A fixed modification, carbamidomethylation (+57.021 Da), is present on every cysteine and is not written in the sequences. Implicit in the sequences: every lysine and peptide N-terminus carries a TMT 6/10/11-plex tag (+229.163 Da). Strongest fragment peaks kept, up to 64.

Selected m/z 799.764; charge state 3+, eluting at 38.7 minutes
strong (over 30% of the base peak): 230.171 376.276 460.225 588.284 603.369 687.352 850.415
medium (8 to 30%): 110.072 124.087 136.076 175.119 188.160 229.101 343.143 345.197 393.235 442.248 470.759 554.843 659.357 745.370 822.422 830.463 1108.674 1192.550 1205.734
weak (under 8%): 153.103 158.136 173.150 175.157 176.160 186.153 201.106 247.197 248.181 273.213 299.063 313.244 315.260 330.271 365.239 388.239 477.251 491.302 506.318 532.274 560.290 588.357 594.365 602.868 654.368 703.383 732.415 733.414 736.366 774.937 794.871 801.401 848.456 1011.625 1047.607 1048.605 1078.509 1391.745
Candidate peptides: {"DDQVYPMNPPKYDK": "confident"}
Elemental formula: C100[13C]12H172N21[15N]3O31S; Calculated mass: 2396.2655 Da; Intensity explained: 76%; Bond coverage: 12 of 13; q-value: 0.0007; Protein match: Myosin-1 (Myh1, Q5SX40); Neutral mass: 2396.270 Da; Order not fixed by the main ion series: P6-M7
Peaks accounted for: [(136.076, "immonium Y"), (201.106, "internal-PM-CO"), (229.101, "internal-PM"), (230.171, "whole tag"), (343.143, "internal-PMN"), (345.197, "b(1)"), (376.276, "y(1)"), (460.225, "b(2)"), (491.302, "y(2)"), (506.318, "y(4)(2+)"), (554.843, "y(5)(2+)"), (560.290, "a(3)"), (588.284, "b(3)"), (594.365, "y(6)-H2O(2+)"), (603.369, "y(6)(2+)"), (654.368, "y(3)"), (659.357, "a(4)"), (687.352, "b(4)"), (733.414, "internal-PKYD"), (822.422, "a(5)"), (830.463, "internal-PPKYD"), (850.415, "b(5)"), (1011.625, "y(4)"), (1078.509, "b(7)"), (1108.674, "y(5)"), (1192.550, "b(8)"), (1205.734, "y(6)")]

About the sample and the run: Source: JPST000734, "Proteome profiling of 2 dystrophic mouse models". The sample was obtained from Mus musculus. Sample conditions: strain: C57BL/6 background; material: tibialis anterior muscle; health: mixed: healthy and Duchenne muscular dystrophy models; multiplexed genotypes: wild type, mdx, mdx52 (3 mice each); fraction: IEF fraction 42. Peptides were produced with trypsin as the protease. MS2 spectra: HCD, acquired on Q Exactive.